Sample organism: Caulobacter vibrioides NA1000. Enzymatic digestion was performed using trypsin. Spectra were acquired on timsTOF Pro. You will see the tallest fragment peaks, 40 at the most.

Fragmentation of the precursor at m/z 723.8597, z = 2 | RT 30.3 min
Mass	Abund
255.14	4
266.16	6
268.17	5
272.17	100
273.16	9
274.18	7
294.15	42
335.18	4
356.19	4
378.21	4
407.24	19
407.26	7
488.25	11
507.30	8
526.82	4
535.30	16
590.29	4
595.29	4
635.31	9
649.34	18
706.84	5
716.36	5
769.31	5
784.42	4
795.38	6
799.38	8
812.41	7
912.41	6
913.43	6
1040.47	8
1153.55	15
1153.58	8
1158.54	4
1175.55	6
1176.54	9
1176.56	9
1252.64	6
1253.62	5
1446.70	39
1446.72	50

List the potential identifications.
GHVLQNYFTDPR [near certain]

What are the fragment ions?
y2-NH3+: 255.14
a3+: 266.16
y2+: 272.17
b3+: 294.15
b4+: 407.24
y4+: 488.25
a5+: 507.30
b5+: 535.30
y5+: 635.31
b6+: 649.34
b7-NH3+: 795.38
b7+: 812.41
y7+: 912.41
y8+: 1040.47
y9+: 1153.55
b10-NH3+: 1158.54
b10+: 1175.55
y10+: 1252.64
precursor+: 1446.70

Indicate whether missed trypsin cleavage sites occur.
Missed sites: 0.

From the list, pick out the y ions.
y2, y4, y5, y7, y8, y9 and y10.

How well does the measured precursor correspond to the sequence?
Using the theoretical m/z of 723.8599, one obtains an error of -0.2 ppm.

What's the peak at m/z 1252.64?
The peak at m/z 1252.64 is y10+: the last 10 residues (VLQNYFTDPR), charge 1+.